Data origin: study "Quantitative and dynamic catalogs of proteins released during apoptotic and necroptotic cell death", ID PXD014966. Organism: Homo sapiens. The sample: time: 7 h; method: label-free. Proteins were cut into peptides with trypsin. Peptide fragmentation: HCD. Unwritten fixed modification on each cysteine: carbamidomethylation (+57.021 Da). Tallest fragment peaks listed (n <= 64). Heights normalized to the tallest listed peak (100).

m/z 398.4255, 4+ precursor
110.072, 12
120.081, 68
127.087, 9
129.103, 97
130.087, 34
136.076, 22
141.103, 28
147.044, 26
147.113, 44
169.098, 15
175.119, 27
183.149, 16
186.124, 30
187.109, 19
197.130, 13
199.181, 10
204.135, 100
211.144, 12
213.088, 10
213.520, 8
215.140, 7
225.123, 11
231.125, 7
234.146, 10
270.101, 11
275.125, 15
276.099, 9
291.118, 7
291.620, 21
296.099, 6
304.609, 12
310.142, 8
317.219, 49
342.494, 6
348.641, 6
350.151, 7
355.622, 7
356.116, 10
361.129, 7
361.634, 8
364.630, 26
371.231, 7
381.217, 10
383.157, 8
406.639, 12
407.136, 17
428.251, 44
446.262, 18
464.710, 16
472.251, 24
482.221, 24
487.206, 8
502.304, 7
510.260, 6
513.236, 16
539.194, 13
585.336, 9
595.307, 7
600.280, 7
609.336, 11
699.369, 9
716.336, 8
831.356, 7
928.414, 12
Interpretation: KLENCNYAVELGK, carrying an iron(III) ion in place of three protons (+52.911 Da) at an undetermined site (prob. 40%)
Fragment assignments:
| m/z | ion |
|---|---|
| 129.10 | y1-H2O |
| 130.09 | y1-NH3 |
| 136.08 | immonium Y |
| 147.11 | y1 |
| 186.12 | y2-H2O |
| 187.11 | y2-NH3 |
| 204.14 | y2 |
| 317.22 | y3 |
| 381.22 | y7-H2O++ |
| 428.25 | y4-H2O |
| 446.26 | y4 |